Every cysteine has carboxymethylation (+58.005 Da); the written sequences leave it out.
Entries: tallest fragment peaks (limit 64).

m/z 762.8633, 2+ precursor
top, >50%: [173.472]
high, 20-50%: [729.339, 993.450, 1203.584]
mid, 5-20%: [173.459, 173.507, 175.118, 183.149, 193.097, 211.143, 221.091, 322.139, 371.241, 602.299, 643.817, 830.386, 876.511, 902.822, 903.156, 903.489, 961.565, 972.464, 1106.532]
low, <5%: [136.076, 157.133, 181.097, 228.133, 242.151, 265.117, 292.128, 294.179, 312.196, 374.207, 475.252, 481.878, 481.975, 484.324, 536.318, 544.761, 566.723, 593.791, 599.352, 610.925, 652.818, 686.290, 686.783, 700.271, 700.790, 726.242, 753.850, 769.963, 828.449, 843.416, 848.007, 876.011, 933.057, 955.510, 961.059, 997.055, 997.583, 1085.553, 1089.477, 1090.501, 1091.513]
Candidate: GYTPIYTP(+15.99)FFM(+15.99)R
Estimated probability: 0.70
Not ruled out: none found
Fragment matches: 993.450 [y7], 729.339 [y5], 830.386 [y6], 193.097 [a2], 1106.532 [y8], 602.299 [y9^2], 221.091 [b2], 322.139 [b3], 643.817 [y10-H2O^2], 175.118 [y1], 475.252 [int YTPI], 136.076 [Imm-Y], 374.207 [int PIY], 652.818 [y10^2], 753.850 [prec-H2O^2], 544.761 [y8-H2O^2]

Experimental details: Derived from Sus scrofa. The sample: material: small intestinal submucosa; treatment: decellularized (commercial). The digest was prepared with trypsin. Spectra were acquired on Orbitrap Fusion.